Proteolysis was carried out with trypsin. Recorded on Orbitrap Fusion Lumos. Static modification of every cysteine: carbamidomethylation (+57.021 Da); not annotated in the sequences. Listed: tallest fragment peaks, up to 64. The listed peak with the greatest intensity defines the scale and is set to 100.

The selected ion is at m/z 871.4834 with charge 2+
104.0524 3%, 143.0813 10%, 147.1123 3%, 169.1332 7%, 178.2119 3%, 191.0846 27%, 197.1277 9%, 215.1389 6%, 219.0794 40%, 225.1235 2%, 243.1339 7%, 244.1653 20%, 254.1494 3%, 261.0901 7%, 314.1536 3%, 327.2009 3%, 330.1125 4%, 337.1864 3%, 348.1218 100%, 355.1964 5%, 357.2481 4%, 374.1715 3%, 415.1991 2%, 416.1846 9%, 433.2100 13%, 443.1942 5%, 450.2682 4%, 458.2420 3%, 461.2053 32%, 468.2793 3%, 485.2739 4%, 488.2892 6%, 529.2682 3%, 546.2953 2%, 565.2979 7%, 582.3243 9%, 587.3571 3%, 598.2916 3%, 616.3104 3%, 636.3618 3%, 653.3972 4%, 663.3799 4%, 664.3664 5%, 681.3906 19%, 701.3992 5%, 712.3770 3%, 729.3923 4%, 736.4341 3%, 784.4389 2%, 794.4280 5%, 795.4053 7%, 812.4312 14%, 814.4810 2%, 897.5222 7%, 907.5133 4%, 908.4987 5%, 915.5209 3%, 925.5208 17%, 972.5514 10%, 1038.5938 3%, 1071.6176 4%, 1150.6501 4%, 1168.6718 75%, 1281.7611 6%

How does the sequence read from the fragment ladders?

Neutral precursor mass: 1740.952 Da, from m/z 871.4834 at charge 2+.

y series, C-terminal residue first, counted from water plus a proton (19.018):
y1 147.1123: +128.0945 = K
y2 244.1653: +97.0530 = P
y3 357.2481: +113.0828 = L/I
y4 488.2892: +131.0411 = M
y5 587.3571: +99.0679 = V
y6 701.3992: +114.0421 = N
y7 814.4810: +113.0818 = L/I
y9 972.5514: +158.0704 = perhaps A + S, or G + T (order unknown)
y10 1071.6176: +99.0662 = V
y11 1168.6718: +97.0542 = P
y12 1281.7611: +113.0893 = L/I
Mass difference, last y ion to MH+: 460.20 = residues not identified by this step

Take a proton (1.007) as the start and read the b series from the N-terminus:
b2 219.0794: +218.0721 = perhaps A + M(+15.99), or M + S (order unknown)
b3 348.1218: +129.0424 = E
b4 461.2053: +113.0835 = L/I

Combined: [218.0721]ELLPV[158.0704]LNVMLPK. These steps give only the mass of each gap. L = Leu or Ile.

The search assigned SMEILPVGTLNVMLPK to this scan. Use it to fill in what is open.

Gap 218.0721 -> SM (218.073)
Gap 158.0704 -> GT (158.069)
Total: 1740.952 Da calculated, 1740.952 Da from the precursor.

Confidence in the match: 99%
Annotated peaks:
147.1123	y1 +K
244.1653	y2 +P
357.2481	y3 +L
488.2892	y4 +M
587.3571	y5 +V
701.3992	y6 +N
814.4810	y7 +L
972.5514	y9 +GT
1071.6176	y10 +V
1168.6718	y11 +P
1281.7611	y12 +L
219.0794	b2 +SM
348.1218	b3 +E
461.2053	b4 +I
897.5222	y8-H2O
330.1125	b3-H2O
443.1942	b4-H2O
191.0846	a2
433.2100	a4
169.1332	PV-CO internal
197.1277	PV internal
215.1389	TL internal
225.1235	EI-H2O internal
243.1339	EI internal
254.1494	PVG internal
261.0901	ME internal
327.2009	LNV internal
355.1964	PVGT internal
374.1715	MEI internal
458.2420	LNVM internal
468.2793	PVGTL internal
582.3243	PVGTLN internal
104.0524	immonium M